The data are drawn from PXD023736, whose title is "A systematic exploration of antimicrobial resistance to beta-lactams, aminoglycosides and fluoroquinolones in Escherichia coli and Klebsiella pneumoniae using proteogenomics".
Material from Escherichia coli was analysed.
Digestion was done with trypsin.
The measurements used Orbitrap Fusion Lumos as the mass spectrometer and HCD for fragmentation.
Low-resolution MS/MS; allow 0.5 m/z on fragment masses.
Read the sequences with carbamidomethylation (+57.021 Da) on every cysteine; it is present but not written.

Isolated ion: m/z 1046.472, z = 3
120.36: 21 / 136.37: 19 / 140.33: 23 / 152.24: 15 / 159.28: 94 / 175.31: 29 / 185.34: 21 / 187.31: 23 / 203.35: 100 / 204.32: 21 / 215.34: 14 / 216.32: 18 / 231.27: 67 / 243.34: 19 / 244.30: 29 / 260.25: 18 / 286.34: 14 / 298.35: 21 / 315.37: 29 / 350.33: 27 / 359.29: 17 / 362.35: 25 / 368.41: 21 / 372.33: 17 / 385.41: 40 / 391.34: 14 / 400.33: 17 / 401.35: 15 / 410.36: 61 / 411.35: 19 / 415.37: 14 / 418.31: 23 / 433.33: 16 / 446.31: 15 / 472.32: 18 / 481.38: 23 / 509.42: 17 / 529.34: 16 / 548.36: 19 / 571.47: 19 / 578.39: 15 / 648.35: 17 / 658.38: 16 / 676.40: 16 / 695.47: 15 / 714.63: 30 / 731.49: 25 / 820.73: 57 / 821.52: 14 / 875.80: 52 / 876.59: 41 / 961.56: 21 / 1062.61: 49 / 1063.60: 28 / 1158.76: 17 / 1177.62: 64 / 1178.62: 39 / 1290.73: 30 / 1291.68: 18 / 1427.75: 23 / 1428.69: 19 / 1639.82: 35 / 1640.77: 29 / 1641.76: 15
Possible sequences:
1. TESDGWFFDVWQPDHIDTTECWPLR - fairly high
Formula: C143H193N35O44S; Monoisotopic mass: 3136.3661 Da; Matched intensity: 54%; Backbone bonds with an ion: 13 of 24; Order not shown by the fragments: T1-E2, S3-D4, G5-W6, F7-Q12, P13-D14, T19-E20, P23-L24
Peak assignments:
a2+: 203.35
Imm-W: 159.28
b2+: 231.27
y9+: 1177.62
y13++: 820.73
y8+: 1062.61
y3+: 385.41
y9+ M+1: 1178.62
y13+: 1639.82
y11++: 714.63
y10+: 1290.73
y13+ M+1: 1640.77
y1+: 175.31
y8+ M+1: 1063.60
y5+: 731.49
y7++: 481.38
y11+: 1427.75
y3-NH3+: 368.41
y7+: 961.56
y4+: 571.47
y11+ M+1: 1428.69
y10+ M+1: 1291.68
a6+: 648.35
b6+: 676.40
b6-H2O+: 658.38
b4+: 433.33
y4++: 286.34